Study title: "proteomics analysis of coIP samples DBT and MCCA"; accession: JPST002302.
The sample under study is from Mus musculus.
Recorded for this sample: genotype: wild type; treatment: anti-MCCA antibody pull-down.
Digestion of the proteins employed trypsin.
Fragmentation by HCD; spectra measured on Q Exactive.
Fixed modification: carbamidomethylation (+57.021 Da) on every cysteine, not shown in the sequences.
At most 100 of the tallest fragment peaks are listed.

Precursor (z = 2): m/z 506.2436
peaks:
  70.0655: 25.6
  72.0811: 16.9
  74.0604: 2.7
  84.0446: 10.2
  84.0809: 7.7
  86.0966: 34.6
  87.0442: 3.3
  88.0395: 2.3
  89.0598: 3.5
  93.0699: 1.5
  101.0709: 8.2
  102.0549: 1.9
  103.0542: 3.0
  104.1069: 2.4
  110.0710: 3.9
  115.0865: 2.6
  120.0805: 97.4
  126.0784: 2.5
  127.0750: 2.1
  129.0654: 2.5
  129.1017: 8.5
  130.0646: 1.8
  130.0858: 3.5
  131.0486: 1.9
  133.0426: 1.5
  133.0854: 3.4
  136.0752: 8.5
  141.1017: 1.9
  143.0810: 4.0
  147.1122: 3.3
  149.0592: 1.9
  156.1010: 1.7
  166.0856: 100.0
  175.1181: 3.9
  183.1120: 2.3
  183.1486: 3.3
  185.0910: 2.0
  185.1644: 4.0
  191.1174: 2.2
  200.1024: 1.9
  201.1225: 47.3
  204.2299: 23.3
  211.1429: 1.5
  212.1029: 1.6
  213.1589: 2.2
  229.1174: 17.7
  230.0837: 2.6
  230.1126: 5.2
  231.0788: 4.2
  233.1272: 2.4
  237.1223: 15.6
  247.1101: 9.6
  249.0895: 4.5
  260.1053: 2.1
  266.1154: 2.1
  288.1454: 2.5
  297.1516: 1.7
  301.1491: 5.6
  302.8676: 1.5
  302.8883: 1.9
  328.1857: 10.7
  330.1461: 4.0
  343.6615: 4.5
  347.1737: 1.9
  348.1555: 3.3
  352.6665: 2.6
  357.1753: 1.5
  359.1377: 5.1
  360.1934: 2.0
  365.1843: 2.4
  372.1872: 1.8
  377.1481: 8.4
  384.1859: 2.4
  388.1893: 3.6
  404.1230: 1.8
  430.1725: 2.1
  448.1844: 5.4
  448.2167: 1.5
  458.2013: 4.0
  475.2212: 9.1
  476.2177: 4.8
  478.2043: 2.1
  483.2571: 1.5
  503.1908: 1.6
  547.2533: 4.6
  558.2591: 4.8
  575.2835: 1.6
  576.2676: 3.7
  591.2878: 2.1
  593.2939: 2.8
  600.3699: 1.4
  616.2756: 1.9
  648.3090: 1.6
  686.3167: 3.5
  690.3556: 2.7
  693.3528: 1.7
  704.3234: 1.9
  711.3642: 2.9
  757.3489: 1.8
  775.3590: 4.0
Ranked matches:
  DIVM(ox)TQAAF (prob. 99%)
PTMs: oxidation on M4; Elemental formula: C44H70N10O15S; Precursor error: -1.6 ppm; Intensity explained: 70%; Cleavages seen: 7 of 8; Cleavage: one end was not made by the enzyme; Residues whose order the peaks leave open: D1-I2
Peak assignments: 72.0811 = imm V | 74.0604 = imm T | 84.0446 = imm Q-NH3 | 86.0966 = imm L/I | 88.0395 = a(1) | 101.0709 = imm Q | 115.0865 = int AA-CO | 120.0805 = imm F | 143.0810 = int AA | 166.0856 = y(1) | 185.1644 = int IV-CO | 200.1024 = int QA | 201.1225 = a(2) | 212.1029 = int TQ-H2O | 213.1589 = int IV | 229.1174 = b(2) | 230.1126 = int TQ | 231.0788 = int M(ox)T-H2O | 237.1223 = y(2) | 247.1101 = int VM(ox) | 249.0895 = int M(ox)T | 301.1491 = int TQA | 328.1857 = b(3) | 330.1461 = int VM(ox)T-H2O | 348.1555 = int VM(ox)T | 359.1377 = int M(ox)TQ-H2O | 360.1934 = int IVM(ox) | 372.1872 = int TQAA | 377.1481 = int M(ox)TQ | 448.1844 = int M(ox)TQA | 475.2212 = b(4) | 476.2177 = int VM(ox)TQ | 558.2591 = b(5)-H2O | 576.2676 = b(5) | 686.3167 = b(6)-H2O | 704.3234 = b(6) | 711.3642 = b(7)-CH4SO | 757.3489 = b(7)-H2O | 775.3590 = b(7)